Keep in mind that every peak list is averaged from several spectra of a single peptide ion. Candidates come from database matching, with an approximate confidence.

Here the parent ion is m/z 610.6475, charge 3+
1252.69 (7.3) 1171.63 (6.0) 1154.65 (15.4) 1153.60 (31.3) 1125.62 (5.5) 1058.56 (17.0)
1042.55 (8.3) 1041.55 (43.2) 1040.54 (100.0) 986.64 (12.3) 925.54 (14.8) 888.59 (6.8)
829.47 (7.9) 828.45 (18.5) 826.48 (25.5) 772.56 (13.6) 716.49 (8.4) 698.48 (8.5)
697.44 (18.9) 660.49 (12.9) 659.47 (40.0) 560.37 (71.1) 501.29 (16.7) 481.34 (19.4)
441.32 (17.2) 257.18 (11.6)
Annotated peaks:
y5+	560.37
y6+ +V	659.47
y7+ +I	772.56
y9+ +VD	986.64
b9+	1058.56
b10+ +I	1171.63
y2-H2O+	257.18
y4-H2O+	441.32
b6-H2O+	697.44
b7-H2O+	826.48
b8-H2O+	925.54
b9-H2O+	1040.54
b10-H2O+	1153.60
y6+ isotope	660.49
b6-H2O+ isotope	698.48
b9-H2O+ isotope	1041.55
b10-H2O+ isotope	1154.65
Proposed sequence: ETISFHEVDIVTPSQK
Match probability: 0.90
Other possibilities: none in contention
Calculated monoisotopic mass: 1828.9207 Da
Share of listed intensity explained: 82%
Bonds covered: 4 of 15
Order not shown by the fragments: E1-E7, V8-D9, T12-K16

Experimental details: Sample species: Zea mays. The spectra were recorded with HCD fragmentation. Fragment masses are of low resolution, good to about 0.5 m/z.